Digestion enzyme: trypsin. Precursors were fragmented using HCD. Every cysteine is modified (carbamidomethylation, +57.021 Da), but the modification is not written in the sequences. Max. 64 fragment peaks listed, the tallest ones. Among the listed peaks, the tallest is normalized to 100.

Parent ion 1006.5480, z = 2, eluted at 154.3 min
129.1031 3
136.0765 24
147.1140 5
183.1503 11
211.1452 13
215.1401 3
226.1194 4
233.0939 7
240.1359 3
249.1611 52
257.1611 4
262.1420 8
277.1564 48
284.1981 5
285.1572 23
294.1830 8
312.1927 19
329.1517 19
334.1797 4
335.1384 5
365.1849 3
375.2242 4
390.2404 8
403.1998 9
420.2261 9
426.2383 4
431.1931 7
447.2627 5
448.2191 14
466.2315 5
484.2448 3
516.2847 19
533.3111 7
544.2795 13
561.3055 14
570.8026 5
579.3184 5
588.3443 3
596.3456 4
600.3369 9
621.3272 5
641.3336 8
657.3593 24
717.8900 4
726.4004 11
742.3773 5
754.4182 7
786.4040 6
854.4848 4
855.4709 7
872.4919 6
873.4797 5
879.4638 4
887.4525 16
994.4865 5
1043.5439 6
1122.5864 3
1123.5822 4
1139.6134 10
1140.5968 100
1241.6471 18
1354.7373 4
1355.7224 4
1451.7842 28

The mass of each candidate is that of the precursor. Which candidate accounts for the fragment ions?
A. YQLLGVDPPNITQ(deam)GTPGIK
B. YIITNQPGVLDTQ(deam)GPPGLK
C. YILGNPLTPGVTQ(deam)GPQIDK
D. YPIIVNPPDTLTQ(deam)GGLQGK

C

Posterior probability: 99%
Peak labels: 1140.60 -> y11; 249.16 -> a2; 277.16 -> b2; 1451.78 -> y14; 136.08 -> imm Y; 657.36 -> y6; 285.16 -> internal LGN; 312.19 -> internal PLT; 1241.65 -> y12; 887.45 -> y8; 561.31 -> b5; 544.28 -> b5-NH3; 211.15 -> internal PL; 183.15 -> internal PL-CO; 726.40 -> y14 2+; 600.34 -> y5; 262.14 -> y2; 390.24 -> b3; 641.33 -> b6-NH3; 294.18 -> internal PLT-H2O; 533.31 -> a5; 754.42 -> b7-NH3; 855.47 -> b8-NH3; 872.49 -> b8; 786.40 -> y7; 1043.54 -> y10; 621.33 -> y12 2+; 284.20 -> internal ILG; 570.80 -> y11 2+; 147.11 -> y1; 447.26 -> b4; 717.89 -> y14-NH3 2+; 226.12 -> internal PQ; 1123.58 -> y11-NH3; 1354.74 -> y13; 375.22 -> y3; 426.24 -> internal NPLT; 854.48 -> b8-H2O; 1355.72 -> b13; 1122.59 -> y11-H2O; 484.24 -> internal PGVTQ(deam); 215.14 -> internal LT; 129.10 -> y1-H2O